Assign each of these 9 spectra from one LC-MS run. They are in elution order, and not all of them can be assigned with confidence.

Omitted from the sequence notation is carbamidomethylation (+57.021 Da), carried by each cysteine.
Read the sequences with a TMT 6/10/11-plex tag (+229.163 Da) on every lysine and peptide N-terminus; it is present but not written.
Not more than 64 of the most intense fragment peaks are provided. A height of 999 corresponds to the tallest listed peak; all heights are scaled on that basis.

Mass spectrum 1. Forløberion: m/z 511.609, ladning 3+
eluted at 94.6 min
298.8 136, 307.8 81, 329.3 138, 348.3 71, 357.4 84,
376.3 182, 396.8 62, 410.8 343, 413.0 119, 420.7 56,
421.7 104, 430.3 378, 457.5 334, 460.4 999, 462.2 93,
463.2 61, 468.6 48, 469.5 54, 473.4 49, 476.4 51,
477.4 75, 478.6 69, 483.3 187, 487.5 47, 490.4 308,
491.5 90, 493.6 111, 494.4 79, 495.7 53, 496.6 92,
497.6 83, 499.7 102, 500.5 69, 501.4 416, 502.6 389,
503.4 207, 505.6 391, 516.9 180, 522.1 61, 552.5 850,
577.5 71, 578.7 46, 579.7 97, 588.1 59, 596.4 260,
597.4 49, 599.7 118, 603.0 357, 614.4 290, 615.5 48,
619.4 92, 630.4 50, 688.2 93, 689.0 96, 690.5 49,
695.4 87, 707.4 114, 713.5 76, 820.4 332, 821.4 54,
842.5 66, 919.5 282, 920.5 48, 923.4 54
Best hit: MGCEIVIATPGR, 0.99
Share of listed intensity explained: 57%
Species: Homo sapiens
Measured neutral mass: 1531.805 Da
Assigned peaks: [(298.8, "y6-H2O^2"), (307.8, "y6^2"), (329.3, "y3"), (357.4, "y7^2"), (430.3, "y4"), (460.4, "b6^2"), (483.3, "y5-H2O"), (501.4, "y5"), (505.6, "prec-H2O^3"), (516.9, "b7^2"), (552.5, "b8^2"), (596.4, "y6-H2O"), (603.0, "b9^2"), (614.4, "y6"), (615.5, "y6 M+1"), (695.4, "y7-H2O"), (707.4, "b4"), (713.5, "y7"), (820.4, "b5"), (821.4, "b5 M+1"), (919.5, "b6"), (920.5, "b6 M+1")]

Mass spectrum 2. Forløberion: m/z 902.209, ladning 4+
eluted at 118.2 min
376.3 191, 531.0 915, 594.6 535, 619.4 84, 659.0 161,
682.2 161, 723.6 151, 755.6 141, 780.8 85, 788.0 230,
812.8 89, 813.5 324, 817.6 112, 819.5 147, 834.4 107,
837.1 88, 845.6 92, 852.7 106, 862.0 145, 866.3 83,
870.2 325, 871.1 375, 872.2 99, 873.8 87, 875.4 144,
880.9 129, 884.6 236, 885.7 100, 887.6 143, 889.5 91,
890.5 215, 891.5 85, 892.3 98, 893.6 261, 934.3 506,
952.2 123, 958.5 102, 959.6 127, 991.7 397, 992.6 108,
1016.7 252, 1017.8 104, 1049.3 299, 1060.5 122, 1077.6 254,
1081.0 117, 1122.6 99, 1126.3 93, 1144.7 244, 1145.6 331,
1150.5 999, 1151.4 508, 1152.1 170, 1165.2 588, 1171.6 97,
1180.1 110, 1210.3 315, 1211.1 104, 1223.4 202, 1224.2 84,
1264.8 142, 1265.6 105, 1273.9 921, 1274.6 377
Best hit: FKGPGDTSNFDDYEEEEIRVSINEK, 0.99
Share of listed intensity explained: 49%
Species: Homo sapiens
Measured neutral mass: 3604.807 Da
Assigned peaks: [(376.3, "y1"), (531.0, "b6^2"), (594.6, "y8^2"), (619.4, "y3"), (659.0, "y9^2"), (723.6, "y10^2"), (755.6, "b10^2"), (788.0, "y11^2"), (812.8, "b11^2"), (819.5, "y5"), (852.7, "y12^2"), (870.2, "b12^2"), (934.3, "y13^2"), (952.2, "b13^2"), (991.7, "y14^2"), (1016.7, "b14^2"), (1049.3, "y15^2"), (1060.5, "b6"), (1081.0, "b15^2"), (1122.6, "y16^2"), (1144.7, "b7-NH3"), (1145.6, "b16^2"), (1210.3, "b17^2"), (1223.4, "y18^2"), (1273.9, "y19^2")]

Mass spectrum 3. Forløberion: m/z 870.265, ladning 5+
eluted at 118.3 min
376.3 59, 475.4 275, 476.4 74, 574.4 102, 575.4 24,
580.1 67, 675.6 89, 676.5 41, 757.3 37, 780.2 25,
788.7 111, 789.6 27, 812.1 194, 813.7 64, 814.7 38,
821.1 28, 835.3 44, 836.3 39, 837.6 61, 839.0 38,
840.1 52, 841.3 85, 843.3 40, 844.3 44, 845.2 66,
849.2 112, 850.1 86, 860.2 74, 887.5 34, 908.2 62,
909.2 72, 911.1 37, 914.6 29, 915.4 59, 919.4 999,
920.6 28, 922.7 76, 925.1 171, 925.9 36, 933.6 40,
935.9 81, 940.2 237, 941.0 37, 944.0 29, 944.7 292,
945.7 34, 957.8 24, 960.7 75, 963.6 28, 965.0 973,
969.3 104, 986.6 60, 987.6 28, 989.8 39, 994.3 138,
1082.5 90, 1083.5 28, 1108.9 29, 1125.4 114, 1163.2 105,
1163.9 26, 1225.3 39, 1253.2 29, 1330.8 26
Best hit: VNDNKEPEQIAFQDEDEAQLNKENWTVVK, 0.99
Share of listed intensity explained: 20%
Species: Homo sapiens
Measured neutral mass: 4346.289 Da
Assigned peaks: [(376.3, "y1"), (475.4, "y2"), (476.4, "y2 M+1"), (574.4, "y3"), (575.4, "y3 M+1"), (675.6, "y4"), (676.5, "y4 M+1"), (788.7, "y9^2"), (849.2, "b11^2"), (944.7, "y12^2"), (1163.2, "b24^3")]

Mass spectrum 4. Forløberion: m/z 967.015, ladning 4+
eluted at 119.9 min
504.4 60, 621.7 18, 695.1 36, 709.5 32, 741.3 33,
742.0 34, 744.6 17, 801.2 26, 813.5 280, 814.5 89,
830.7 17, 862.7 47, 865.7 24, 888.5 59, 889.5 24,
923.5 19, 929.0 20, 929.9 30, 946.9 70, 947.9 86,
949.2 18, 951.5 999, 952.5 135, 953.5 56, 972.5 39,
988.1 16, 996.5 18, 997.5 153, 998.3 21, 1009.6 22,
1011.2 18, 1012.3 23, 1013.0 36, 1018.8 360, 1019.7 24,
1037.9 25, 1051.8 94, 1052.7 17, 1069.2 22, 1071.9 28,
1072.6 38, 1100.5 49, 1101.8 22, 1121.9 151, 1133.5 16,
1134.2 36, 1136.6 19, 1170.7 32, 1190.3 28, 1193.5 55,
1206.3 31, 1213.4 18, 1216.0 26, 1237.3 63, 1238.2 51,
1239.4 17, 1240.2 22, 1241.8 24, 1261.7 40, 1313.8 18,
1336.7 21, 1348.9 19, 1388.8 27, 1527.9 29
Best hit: AMEEM(+15.99)NGKDLEGENIEIVFAKPPDQK, 0.50 / AM(+15.99)EEMNGKDLEGENIEIVFAKPPDQK, 0.45
Species: Homo sapiens
Measured neutral mass: 3864.031 Da
Assigned peaks (best match): [(504.4, "y2"), (695.1, "y8^2"), (801.2, "y10^2"), (813.5, "y5"), (814.5, "y5 M+1"), (865.7, "y11^2"), (951.5, "b6"), (952.5, "b6 M+1"), (1170.7, "y6"), (1193.5, "y17^2"), (1241.8, "y7"), (1388.8, "y8")]

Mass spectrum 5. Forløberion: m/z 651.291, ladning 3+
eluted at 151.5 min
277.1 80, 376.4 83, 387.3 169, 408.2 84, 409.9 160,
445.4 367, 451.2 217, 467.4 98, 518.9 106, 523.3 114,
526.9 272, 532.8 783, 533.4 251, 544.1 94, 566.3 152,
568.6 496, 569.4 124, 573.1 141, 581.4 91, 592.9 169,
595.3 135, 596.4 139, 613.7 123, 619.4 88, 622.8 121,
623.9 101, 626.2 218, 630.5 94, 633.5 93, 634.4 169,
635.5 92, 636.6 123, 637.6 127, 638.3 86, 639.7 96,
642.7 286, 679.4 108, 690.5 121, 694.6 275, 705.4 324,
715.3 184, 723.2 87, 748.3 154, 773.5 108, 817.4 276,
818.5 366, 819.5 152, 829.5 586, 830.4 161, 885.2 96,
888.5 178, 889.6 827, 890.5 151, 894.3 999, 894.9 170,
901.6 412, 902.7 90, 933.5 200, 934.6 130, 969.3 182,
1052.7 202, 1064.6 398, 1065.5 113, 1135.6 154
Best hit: FAWAIDMADEDYEF, 0.90
Share of listed intensity explained: 42%
Species: Homo sapiens
Measured neutral mass: 1950.851 Da
Assigned peaks: [(277.1, "y2-H2O"), (532.8, "b7^2"), (568.6, "b8^2"), (634.4, "b3"), (635.5, "b3 M+1"), (690.5, "b10^2"), (705.4, "b4"), (817.4, "y6"), (818.5, "b5"), (819.5, "b5 M+1"), (829.5, "b12^2"), (888.5, "y7"), (894.3, "b13^2"), (933.5, "b6"), (934.6, "b6 M+1"), (1064.6, "b7"), (1065.5, "b7 M+1"), (1135.6, "b8")]

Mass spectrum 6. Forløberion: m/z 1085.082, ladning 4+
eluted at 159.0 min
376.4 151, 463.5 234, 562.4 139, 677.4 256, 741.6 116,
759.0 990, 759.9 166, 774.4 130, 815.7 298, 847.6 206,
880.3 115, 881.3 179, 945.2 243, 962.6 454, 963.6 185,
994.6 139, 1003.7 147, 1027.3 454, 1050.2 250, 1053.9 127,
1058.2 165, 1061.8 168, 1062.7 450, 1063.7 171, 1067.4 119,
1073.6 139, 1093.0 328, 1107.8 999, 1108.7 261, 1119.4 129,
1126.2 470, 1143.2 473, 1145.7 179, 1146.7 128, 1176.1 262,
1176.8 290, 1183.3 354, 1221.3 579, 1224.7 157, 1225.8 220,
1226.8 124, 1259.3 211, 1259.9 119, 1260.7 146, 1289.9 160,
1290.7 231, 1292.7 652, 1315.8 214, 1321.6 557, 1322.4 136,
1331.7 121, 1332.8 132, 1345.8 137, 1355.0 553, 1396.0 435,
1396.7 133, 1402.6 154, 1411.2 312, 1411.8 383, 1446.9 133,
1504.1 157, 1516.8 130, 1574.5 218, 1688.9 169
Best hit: VAEVLFDAADANAIEEVNLAYENVKEVDGLDVSK, 0.99
Share of listed intensity explained: 50%
Species: Homo sapiens
Measured neutral mass: 4336.299 Da
Assigned peaks: [(376.4, "y1"), (463.5, "y2"), (562.4, "y3"), (677.4, "y4"), (741.6, "b5"), (759.0, "b13^2"), (847.6, "y6"), (881.3, "y12^2"), (962.6, "y7"), (963.6, "y7 M+1"), (1003.7, "b7"), (1061.8, "y8"), (1062.7, "y15^2"), (1107.8, "b19^2"), (1119.4, "y16^2"), (1143.2, "b20^2"), (1145.7, "b9"), (1146.7, "b9 M+1"), (1176.1, "y17^2"), (1224.7, "b21^2"), (1225.8, "y18^2"), (1260.7, "b10"), (1331.7, "b11"), (1355.0, "y20^2"), (1396.0, "b24^2"), (1411.2, "y21^2"), (1446.9, "y22^2"), (1504.1, "y23^2"), (1516.8, "b13"), (1574.5, "b25^2")]

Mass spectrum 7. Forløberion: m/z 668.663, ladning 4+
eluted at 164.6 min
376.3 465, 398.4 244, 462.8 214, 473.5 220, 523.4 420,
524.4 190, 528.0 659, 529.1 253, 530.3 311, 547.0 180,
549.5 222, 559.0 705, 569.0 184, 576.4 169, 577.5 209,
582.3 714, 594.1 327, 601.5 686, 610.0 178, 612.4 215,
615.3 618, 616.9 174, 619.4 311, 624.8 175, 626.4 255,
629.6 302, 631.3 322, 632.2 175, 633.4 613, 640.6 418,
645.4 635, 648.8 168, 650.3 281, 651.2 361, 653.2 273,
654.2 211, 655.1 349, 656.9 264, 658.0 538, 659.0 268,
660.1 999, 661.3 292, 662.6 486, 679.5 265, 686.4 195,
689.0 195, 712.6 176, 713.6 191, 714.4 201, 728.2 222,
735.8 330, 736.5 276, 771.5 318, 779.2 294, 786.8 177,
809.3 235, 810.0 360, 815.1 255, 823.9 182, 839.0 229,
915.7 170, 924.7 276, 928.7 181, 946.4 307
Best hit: QIQITQLFGVPVVVALNVFK, 0.90
Share of listed intensity explained: 16%
Species: Homo sapiens
Measured neutral mass: 2670.623 Da
Assigned peaks: [(376.3, "y1"), (523.4, "y2"), (524.4, "y2 M+1"), (658.0, "y10^2"), (679.5, "b10^2"), (712.6, "b4"), (728.2, "b11^2"), (735.8, "y12^2"), (736.5, "y4"), (810.0, "y13^2")]

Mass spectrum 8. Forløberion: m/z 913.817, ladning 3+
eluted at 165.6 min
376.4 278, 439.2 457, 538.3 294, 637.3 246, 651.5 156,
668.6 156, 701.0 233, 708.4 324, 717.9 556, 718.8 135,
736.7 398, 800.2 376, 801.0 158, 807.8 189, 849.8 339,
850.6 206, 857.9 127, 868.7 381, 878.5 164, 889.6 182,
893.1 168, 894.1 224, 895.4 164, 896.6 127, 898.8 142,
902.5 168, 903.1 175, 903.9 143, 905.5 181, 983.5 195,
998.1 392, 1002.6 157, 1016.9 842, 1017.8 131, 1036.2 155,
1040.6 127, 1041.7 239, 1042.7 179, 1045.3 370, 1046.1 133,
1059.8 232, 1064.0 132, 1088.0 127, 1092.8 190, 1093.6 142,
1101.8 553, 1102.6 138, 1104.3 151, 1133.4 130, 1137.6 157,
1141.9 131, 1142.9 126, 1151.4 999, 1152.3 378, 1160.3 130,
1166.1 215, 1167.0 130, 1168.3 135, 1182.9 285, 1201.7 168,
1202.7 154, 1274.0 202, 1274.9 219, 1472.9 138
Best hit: IDLIAIADFAAGAMENWGLVTYR, 0.90
Share of listed intensity explained: 39%
Species: Homo sapiens
Measured neutral mass: 2738.429 Da
Assigned peaks: [(439.2, "y3"), (538.3, "y4"), (651.5, "y5"), (701.0, "b12^2"), (708.4, "y6"), (736.7, "b13^2"), (868.7, "b6"), (1016.9, "b17^2"), (1036.2, "b18-H2O^2"), (1045.3, "b18^2"), (1092.8, "b19-H2O^2"), (1101.8, "b19^2"), (1137.6, "y9"), (1141.9, "y21^2"), (1151.4, "b20^2"), (1201.7, "b9"), (1202.7, "b9 M+1")]

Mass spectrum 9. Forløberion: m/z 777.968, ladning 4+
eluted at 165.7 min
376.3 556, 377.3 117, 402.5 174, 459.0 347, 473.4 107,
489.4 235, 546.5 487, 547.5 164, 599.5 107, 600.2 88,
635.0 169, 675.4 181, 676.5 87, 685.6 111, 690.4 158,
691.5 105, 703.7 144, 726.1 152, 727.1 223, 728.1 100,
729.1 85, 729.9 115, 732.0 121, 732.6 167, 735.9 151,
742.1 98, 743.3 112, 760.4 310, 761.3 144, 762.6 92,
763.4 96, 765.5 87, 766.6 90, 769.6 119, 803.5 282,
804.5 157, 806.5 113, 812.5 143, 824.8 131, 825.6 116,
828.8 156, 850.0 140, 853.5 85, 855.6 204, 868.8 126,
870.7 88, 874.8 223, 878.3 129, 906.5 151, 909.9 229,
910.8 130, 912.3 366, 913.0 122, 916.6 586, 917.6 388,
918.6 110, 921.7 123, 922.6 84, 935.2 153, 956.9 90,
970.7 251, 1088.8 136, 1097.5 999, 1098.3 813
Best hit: SMAGNIIPAIATTNAVIAGLIVLEGLK, 0.90
Share of listed intensity explained: 43%
Species: Homo sapiens
Measured neutral mass: 3107.843 Da
Assigned peaks: [(376.3, "y1"), (377.3, "y1 M+1"), (459.0, "b7^2"), (489.4, "y2"), (546.5, "y3"), (547.5, "y3 M+1"), (675.4, "y4"), (676.5, "y4 M+1"), (690.4, "b5"), (735.9, "b13^2"), (803.5, "b6"), (804.5, "b6 M+1"), (828.8, "b15^2"), (870.7, "y15^2"), (878.3, "b16^2"), (916.6, "b7"), (917.6, "b7 M+1"), (956.9, "y17^2"), (1097.5, "y20^2")]

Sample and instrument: Source organism: Homo sapiens. Peptides were generated by digestion with trypsin. Which instrument and fragmentation? Orbitrap Fusion Lumos and CID. Expect fragment mass errors of up to 0.5 m/z.